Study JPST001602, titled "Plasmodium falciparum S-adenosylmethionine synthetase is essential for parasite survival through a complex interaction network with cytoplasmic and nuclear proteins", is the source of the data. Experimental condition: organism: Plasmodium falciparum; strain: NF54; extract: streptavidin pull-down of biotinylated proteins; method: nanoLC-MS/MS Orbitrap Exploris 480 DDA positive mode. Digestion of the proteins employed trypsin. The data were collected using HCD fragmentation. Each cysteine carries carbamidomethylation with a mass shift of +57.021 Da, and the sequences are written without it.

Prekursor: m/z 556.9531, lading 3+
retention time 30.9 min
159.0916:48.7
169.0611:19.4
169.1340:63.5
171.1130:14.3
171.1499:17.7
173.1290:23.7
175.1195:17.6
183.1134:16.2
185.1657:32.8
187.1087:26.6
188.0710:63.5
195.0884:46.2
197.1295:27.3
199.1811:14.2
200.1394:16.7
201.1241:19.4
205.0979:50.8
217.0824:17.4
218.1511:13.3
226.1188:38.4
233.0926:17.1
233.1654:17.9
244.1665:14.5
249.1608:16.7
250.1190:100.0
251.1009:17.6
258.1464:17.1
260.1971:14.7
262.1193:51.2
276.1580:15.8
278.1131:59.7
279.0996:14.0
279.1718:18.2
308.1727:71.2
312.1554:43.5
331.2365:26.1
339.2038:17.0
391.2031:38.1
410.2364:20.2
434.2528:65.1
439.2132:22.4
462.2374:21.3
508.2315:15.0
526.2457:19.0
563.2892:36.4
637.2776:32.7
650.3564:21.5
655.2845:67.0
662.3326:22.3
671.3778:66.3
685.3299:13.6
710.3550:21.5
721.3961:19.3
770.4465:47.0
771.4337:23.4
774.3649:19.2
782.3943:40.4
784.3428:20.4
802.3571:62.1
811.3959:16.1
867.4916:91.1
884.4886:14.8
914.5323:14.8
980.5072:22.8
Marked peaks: 195.0884 b2 | 200.1394 y2-H2O | 201.1241 y2-NH3 | 218.1511 y2 | 308.1727 b3 | 312.1554 int(PVD) | 331.2365 y3 | 339.2038 int(PQL) | 434.2528 y8^2 | 439.2132 b4 | 508.2315 b5-H2O | 526.2457 b5 | 637.2776 b6-H2O | 650.3564 int(PVDPQL) | 655.2845 b6 | 671.3778 y6 | 770.4465 y7 | 774.3649 a7 | 784.3428 b7-H2O | 802.3571 b7 | 867.4916 y8
Peptide matches:
  GHLMSEFPVDPQLAK (99%)
Mods: none | Chemical formula: C75H117N19O22S | Precursor neutral mass: 1667.837 Da | Order taken from the database: G1-H2, D10-Q12, A14-K15